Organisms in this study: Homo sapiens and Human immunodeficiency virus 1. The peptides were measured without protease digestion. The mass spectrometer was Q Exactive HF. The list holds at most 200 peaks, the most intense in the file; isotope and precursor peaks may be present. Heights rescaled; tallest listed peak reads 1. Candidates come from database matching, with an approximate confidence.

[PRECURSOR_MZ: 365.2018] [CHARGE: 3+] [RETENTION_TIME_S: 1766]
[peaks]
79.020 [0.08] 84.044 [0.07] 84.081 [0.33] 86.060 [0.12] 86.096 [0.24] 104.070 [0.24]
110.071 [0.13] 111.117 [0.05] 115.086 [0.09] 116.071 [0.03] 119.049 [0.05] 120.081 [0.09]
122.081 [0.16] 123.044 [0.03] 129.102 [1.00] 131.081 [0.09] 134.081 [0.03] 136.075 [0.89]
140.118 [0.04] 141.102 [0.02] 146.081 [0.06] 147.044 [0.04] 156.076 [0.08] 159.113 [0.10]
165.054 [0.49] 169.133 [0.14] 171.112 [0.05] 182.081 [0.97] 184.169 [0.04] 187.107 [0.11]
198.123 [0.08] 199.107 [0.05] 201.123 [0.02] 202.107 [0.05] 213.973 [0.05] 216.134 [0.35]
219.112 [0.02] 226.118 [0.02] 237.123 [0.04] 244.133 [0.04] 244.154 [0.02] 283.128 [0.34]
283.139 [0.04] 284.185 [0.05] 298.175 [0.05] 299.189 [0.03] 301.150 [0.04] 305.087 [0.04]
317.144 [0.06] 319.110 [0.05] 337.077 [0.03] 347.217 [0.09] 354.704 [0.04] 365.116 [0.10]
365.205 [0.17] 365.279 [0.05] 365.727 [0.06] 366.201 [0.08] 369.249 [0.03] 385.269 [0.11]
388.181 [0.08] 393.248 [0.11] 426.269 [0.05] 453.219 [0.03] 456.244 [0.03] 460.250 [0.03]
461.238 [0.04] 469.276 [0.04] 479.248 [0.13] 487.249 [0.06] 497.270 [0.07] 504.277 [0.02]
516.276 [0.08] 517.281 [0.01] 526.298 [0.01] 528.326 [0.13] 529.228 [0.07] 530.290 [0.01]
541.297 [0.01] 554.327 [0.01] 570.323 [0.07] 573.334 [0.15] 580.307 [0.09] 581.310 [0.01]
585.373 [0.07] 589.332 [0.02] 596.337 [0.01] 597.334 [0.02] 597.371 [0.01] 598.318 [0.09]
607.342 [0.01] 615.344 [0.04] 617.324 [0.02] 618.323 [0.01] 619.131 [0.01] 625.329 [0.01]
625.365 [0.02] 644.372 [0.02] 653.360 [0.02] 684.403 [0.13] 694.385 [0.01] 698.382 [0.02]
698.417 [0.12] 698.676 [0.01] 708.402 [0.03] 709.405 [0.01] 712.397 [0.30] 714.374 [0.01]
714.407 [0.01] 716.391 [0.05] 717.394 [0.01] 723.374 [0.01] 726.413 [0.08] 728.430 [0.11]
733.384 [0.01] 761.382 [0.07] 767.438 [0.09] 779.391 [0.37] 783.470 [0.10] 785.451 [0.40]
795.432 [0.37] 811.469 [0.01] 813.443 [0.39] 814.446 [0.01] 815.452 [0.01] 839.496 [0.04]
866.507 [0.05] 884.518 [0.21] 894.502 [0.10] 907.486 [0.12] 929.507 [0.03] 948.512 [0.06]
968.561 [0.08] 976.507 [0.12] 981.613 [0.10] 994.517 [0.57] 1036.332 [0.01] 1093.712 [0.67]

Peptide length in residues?
10 residues.

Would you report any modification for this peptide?
No reportable modification.

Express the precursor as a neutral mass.
M = (m/z − 1.00728) × 3 = 1092.584 Da.

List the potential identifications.
1. VSKGDKPVTY 99%

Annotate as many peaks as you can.
84.081 immonium K-NH3 | 136.075 immonium Y | 159.113 a2 | 182.081 y1 | 187.107 b2 | 283.128 y2 | 298.175 b3-NH3 | 301.150 internal KGD | 388.181 internal SKGD | 426.269 internal KPVT | 461.238 y4-H2O | 479.248 y4 | 487.249 b5 | 589.332 y5-H2O | 597.334 b6-H2O | 598.318 b6-NH3 | 607.342 y5 | 615.344 b6 | 684.403 a7 | 694.385 b7-H2O | 712.397 b7 | 761.382 y7-H2O | 779.391 y7 | 783.470 a8 | 811.469 b8 | 894.502 b9-H2O | 907.486 y8 | 976.507 y9-H2O | 994.517 y9